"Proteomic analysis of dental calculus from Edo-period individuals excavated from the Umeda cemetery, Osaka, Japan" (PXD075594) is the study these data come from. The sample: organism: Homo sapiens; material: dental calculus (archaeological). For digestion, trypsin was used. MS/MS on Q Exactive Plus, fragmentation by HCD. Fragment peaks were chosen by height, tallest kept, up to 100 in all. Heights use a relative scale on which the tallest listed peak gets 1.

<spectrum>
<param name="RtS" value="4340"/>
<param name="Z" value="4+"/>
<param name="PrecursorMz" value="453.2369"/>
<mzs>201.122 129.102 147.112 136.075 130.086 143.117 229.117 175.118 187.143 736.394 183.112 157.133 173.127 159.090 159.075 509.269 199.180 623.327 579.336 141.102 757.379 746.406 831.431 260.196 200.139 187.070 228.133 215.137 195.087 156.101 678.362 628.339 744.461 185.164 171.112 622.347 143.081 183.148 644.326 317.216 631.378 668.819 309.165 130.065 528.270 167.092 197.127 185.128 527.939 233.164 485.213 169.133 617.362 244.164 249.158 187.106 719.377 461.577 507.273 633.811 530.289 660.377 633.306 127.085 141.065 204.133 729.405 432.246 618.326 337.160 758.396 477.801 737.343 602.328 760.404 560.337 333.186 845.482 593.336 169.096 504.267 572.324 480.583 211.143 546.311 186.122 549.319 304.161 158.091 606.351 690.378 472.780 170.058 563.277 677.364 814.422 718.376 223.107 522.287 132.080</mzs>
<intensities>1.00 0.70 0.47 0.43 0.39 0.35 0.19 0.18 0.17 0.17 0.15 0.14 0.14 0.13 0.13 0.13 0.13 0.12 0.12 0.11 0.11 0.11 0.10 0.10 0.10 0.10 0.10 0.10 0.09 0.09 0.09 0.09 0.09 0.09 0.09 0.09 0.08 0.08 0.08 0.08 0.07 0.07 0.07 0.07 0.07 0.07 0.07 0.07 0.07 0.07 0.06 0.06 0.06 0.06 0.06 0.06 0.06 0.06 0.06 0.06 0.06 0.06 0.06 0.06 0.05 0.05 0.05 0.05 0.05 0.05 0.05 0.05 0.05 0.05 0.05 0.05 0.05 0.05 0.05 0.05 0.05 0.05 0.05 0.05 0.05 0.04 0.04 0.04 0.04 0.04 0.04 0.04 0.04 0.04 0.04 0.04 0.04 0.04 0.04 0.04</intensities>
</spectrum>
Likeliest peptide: DIAAGHWDVVSARDAVK
Chance of being right: 0.99
Formula: C79H124N24O25
Theoretical neutral mass: 1808.9169 Da
Explained intensity: 36%
Cleavages seen: 12 of 16
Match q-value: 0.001
Order not fixed by the main ion series: D1-I2, S11-R13, A15-V16
Annotation: 201.122 [a2], 129.102 [y1-H2O], 147.112 [y1], 130.086 [y1-NH3], 229.117 [b2], 159.090 [imm(W)], 623.327 [y11 2+], 746.406 [y7], 317.216 [y3], 528.270 [y15 3+ isotope], 527.939 [y15 3+], 461.577 [y12 3+], 530.289 [y10 2+], 432.246 [y4], 337.160 [internal AAGH], 845.482 [y8], 504.267 [y14 3+], 480.583 [y13 3+], 472.780 [y9 2+]